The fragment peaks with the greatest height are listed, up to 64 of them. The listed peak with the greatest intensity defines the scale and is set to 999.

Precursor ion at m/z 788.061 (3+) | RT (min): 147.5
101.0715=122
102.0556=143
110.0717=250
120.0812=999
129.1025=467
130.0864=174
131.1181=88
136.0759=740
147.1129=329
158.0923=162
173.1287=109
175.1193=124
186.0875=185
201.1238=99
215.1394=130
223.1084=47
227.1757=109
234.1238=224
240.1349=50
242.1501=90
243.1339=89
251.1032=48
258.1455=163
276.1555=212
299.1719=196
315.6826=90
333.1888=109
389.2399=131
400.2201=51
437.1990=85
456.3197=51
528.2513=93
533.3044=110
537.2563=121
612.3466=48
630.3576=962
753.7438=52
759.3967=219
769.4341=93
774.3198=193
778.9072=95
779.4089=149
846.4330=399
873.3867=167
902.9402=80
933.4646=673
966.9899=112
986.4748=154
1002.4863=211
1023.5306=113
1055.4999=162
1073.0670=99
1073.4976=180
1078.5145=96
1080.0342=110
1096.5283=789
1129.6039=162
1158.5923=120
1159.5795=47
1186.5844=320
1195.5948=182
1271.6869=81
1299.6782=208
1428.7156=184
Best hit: NALTSFLDASFVYSSEPSLASR (prob. 99%)
Formula: C105H160N26O36 | Theoretical neutral mass: 2361.1489 Da | Share of listed intensity explained: 56% | Backbone bonds with an ion: 12 of 21 | Source protein: Lactoperoxidase (LPO, P22079) | Protein's organism: Homo sapiens | Order not shown by the fragments: N1-A2, S5-A9, S10-F11, Y13-S14, S18-L19, A20-S21
Ion assignments:
175.12 y1
333.19 y3
533.30 y5
630.36 y6
315.68 y6++
759.40 y7
846.43 y8
1096.53 y10
1195.59 y11
186.09 b2
299.17 b3
400.22 b4
933.46 b9
612.35 y6-H2O
1078.51 y10-H2O
1080.03 y20-H2O++
1002.49 b10-H2O
158.09 a2
173.13 SL-CO internal
201.12 SL internal
215.14 LT internal
223.11 YS-CO internal
251.10 YS internal
102.06 immonium E
120.08 immonium F
136.08 immonium Y

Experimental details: The biological material was derived from Homo sapiens. The technique used to fragment the peptides was HCD.